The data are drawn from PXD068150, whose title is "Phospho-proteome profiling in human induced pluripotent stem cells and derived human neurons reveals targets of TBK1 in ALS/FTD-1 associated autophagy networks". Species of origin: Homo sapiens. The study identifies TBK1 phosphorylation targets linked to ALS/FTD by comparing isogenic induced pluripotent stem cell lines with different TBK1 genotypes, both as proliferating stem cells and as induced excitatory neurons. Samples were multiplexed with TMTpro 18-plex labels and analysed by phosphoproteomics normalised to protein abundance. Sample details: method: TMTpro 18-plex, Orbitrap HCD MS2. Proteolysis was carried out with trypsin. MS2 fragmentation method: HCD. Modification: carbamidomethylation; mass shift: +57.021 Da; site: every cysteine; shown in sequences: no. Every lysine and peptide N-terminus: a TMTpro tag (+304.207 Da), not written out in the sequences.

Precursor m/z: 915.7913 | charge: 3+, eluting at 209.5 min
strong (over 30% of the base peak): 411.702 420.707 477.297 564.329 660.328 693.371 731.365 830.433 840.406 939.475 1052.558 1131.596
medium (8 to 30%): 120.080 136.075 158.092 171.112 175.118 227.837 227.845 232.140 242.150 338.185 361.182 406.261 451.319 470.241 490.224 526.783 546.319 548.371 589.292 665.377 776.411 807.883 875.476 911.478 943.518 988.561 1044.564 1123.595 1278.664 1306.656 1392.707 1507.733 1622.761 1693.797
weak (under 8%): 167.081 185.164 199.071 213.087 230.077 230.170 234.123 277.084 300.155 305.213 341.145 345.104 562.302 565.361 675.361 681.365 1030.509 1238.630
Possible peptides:
#1 TASEM(ox)VLADDNFSTIVAAVEEGR: confident
PTMs: oxidation on M5 | Theoretical neutral mass: 2744.3499 Da | Precursor mass error: +0.8 ppm | Matched intensity: 75% | Backbone bonds with an ion: 22 of 22 | Neutral mass: 2744.352 Da
Ion assignments: 120.080 imm. F | 158.092 y1-NH3 | 171.112 VA internal | 175.118 y1 | 230.077 DN internal | 232.140 y2 | 242.150 VAA internal | 277.084 EM(ox) internal | 300.155 LAD internal | 305.213 intact tag | 345.104 DDN internal | 361.182 y3 | 406.261 b1 | 477.297 b2 | 490.224 y4 | 546.319 b3-H2O | 564.329 b3 | 589.292 y5 | 660.328 y6 | 665.377 a4 | 675.361 b4-H2O | 693.371 b4 | 731.365 y7 | 776.411 b5-CH4SO | 830.433 y8 | 840.406 b5 | 875.476 b6-CH4SO | 911.478 a6 | 939.475 b6 | 943.518 y9 | 988.561 b7-CH4SO | 1044.564 y10 | 1052.558 b7 | 1123.595 b8 | 1131.596 y11 | 1238.630 b9 | 1278.664 y12 | 1392.707 y13 | 1507.733 y14 | 1622.761 y15 | 1693.797 y16